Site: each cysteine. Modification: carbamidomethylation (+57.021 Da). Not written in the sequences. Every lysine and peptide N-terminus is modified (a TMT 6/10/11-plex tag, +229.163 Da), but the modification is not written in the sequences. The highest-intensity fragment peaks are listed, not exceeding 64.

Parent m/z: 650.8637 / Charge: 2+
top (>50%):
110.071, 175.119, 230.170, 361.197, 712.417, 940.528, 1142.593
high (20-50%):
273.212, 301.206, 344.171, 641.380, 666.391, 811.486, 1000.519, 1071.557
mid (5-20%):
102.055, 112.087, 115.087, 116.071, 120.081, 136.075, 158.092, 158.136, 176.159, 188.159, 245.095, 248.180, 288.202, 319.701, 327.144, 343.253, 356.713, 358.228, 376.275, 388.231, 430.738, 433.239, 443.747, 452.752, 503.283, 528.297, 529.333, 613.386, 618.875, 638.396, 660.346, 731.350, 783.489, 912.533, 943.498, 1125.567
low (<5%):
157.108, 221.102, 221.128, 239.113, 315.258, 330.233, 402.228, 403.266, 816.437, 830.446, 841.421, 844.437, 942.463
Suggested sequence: AGP(+15.99)GIAVEWR
Estimated confidence: probable, 90%
Monoisotopic mass: 1299.7138 Da; Error: -0.8 ppm; Cleavages seen: 9 of 9; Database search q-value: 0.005; From protein: Laminin G domain-containing protein (NEMVEDRAFT_v1g205490, A7S1U8); Residues: 327-336; Precursor neutral mass: 1299.713 Da; Stretches of unproven order: none
Interpreted peaks:
imm(E) 102.06
imm(R-NH3) 112.09
y(1)-H2O 157.11
y(1)-NH3 158.09
y(1) 175.12
intact tag 230.17
a(1) 273.21
b(1) 301.21
a(2) 330.23
y(2)-NH3 344.17
b(2) 358.23
y(2) 361.20
b(4) 528.30
a(5) 613.39
b(5) 641.38
y(5) 660.35
b(6) 712.42
a(7) 783.49
b(7) 811.49
y(7) 830.45
a(8) 912.53
b(8) 940.53
y(8) 943.50
y(9) 1000.52

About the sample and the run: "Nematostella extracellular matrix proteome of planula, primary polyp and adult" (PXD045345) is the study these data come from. Species: Nematostella vectensis. Conditions of this sample: material: decellularized mesoglea (extracellular matrix). Digestion of the proteins employed trypsin. Analysis was carried out on Q Exactive.